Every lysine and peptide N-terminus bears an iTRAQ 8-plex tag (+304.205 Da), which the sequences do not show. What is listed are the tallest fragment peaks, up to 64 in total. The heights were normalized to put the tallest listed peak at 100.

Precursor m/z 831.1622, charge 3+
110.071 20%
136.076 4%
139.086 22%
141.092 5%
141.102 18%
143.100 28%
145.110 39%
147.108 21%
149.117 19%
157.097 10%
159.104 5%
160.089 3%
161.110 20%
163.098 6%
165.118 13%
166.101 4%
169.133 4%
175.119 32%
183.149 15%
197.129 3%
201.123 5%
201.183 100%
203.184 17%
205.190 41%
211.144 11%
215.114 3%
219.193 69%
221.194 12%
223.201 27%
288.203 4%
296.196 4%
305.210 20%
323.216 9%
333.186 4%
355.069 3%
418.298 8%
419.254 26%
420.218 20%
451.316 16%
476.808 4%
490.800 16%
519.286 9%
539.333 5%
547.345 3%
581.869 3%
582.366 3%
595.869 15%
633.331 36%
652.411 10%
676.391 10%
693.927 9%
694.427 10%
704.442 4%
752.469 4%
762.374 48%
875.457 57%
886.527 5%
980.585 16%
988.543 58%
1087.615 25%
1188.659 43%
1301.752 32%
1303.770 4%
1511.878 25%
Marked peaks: 175.119 -> y1 | 333.186 -> y3 | 420.218 -> y4 | 519.286 -> y5 | 633.331 -> y6 | 762.374 -> y7 | 875.457 -> y8 | 988.543 -> y9 | 1087.615 -> y10 | 1188.659 -> y11 | 1301.752 -> y12 | 1511.878 -> y14 | 419.254 -> b1 | 980.585 -> b3 | 490.800 -> b3++ | 539.333 -> b4++ | 595.869 -> b5++ | 652.411 -> b6++ | 752.469 -> b8++ | 215.114 -> y2-NH3 | 693.927 -> b7-H2O++ | 694.427 -> b7-NH3++ | 183.149 -> internal-PI-CO | 201.123 -> internal-TV | 211.144 -> internal-PI | 305.210 -> whole tag
Leading candidate: NKEPILTVLLENVSTGR
Estimated confidence: confident, 99%
Modified residues: only the fixed ones
Molecular formula: C96[13C]14H191N29[15N]2O33
Theoretical neutral mass: 2490.4631 Da
Precursor error: +0.7 ppm
Intensity explained: 48%
Observed mass: 2490.465 Da
Residues the ladder does not order: K2-E3, T15-G16

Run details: Derived from Acanthochromis polyacanthus. Sample details: material: whole brain; time: juvenile, 5 weeks old; extract: protein, tryptic peptides, SCX fractionated; mixed channels: control and elevated CO2 (short-term, long-term, inter-generational) for sensitive and tolerant parental phenotypes. Digestion protease: trypsin. For these measurements the instrument was Q Exactive HF.